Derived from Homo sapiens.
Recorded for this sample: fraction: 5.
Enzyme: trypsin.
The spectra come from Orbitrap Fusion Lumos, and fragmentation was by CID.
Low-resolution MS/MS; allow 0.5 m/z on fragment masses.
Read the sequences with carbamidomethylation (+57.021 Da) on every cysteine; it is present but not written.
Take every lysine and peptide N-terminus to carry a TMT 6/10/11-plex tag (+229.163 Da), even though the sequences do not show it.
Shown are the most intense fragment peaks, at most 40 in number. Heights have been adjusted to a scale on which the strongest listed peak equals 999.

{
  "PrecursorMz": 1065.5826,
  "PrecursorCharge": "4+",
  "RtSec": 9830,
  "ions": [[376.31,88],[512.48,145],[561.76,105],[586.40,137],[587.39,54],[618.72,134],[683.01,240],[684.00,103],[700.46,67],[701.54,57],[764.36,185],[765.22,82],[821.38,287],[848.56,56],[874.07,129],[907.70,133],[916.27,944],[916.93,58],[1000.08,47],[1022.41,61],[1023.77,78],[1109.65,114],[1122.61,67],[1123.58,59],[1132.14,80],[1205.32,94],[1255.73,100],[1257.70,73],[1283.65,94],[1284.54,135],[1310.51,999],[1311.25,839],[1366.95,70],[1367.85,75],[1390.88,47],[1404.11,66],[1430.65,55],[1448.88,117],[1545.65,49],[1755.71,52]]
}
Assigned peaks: 376.31 -> y1, 1310.51 -> y19++, 874.07 -> y19+++, 1366.95 -> y20++, 1023.77 -> b8, 512.48 -> b8++, 1122.61 -> b9, 561.76 -> b9++, 618.72 -> b10++, 683.01 -> b11++, 764.36 -> b12++
Interpretation: GVQPLLDAVLEYLPNPSEVQNYAILNKEDDSK
Reliability: tentative, 60%
Not ruled out: none